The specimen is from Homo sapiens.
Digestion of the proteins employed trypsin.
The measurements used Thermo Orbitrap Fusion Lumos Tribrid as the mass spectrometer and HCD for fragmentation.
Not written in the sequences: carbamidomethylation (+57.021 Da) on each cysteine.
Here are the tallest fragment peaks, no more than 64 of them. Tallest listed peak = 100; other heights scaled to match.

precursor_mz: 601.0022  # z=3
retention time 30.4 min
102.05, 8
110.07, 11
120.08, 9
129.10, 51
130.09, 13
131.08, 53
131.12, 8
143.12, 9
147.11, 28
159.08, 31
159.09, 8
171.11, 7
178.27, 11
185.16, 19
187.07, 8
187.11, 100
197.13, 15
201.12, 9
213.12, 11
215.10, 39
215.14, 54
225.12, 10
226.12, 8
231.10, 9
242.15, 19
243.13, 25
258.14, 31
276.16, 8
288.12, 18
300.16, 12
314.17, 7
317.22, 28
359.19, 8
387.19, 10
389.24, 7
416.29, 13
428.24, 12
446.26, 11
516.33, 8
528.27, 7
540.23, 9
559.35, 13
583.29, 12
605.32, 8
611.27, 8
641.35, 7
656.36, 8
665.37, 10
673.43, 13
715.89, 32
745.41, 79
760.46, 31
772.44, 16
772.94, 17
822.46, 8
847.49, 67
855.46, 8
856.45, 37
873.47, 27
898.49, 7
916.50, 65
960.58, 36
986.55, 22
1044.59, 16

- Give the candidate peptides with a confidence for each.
  SAVITEGVKPTLSELEK
Estimated probability: 99%

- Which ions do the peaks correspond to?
  Imm-E at 102.05 | y1-H2O at 129.10 | y1-NH3 at 130.09 | a2 at 131.08 | y1 at 147.11 | b2 at 159.08 | b3 at 258.14 | y2 at 276.16 | internal TEG at 288.12 | internal TEGV at 387.19 | y3 at 389.24 | internal PTLSE at 528.27 | y5 at 605.32 | internal PTLSEL at 641.35 | y12-H2O²⁺ at 656.36 | y12²⁺ at 665.37 | y13²⁺ at 715.89 | y14²⁺ at 772.44 | y14²⁺ iso1 at 772.94 | y8-H2O at 898.49 | y8 at 916.50 | y9 at 1044.59

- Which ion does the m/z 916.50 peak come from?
  The peak at m/z 916.50 comes from y8, that is, the last 8 residues (PTLSELEK), charge 1+.